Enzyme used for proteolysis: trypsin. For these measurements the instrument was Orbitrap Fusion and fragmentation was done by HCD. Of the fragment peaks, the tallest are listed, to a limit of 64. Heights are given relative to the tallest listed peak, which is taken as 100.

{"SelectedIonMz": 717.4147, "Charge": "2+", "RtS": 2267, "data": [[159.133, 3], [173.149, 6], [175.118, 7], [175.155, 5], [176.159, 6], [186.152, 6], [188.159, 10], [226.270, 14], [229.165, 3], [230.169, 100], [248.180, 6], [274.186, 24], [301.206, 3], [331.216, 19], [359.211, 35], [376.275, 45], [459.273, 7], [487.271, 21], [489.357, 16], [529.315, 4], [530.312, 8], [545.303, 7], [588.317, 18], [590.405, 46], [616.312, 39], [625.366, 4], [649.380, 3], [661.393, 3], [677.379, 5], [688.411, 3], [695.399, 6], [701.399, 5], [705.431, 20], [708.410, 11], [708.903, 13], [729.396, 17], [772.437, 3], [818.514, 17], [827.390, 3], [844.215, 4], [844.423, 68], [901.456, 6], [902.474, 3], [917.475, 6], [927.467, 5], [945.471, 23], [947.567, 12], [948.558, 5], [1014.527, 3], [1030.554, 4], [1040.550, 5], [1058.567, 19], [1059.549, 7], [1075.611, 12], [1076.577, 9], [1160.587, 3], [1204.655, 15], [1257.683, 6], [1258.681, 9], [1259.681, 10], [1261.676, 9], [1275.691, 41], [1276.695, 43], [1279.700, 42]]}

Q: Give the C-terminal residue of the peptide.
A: Lysine, K.

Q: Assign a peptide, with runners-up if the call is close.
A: (tmt)-EQELDTLK(tmt), probability 0.99

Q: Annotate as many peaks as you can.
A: 376.275: y1 +K(tmt) | 489.357: y2 +L | 590.405: y3 +T | 705.431: y4 +D | 818.514: y5 +L | 947.567: y6 +E | 1075.611: y7 +Q | 359.211: b1 +(tmt)-E | 487.271: b2 +Q | 616.312: b3 +E | 729.396: b4 +L | 844.423: b5 +D | 945.471: b6 +T | 1058.567: b7 +L | 688.411: y4-17 | 827.390: b5-17 | 927.467: b6-18 | 1040.550: b7-18 | 331.216: a1 | 459.273: a2 | 588.317: a3 | 701.399: a4 | 917.475: a6 | 1030.554: a7 | 708.410: p-18^2 | 708.903: p-17^2 | 230.169: intact tag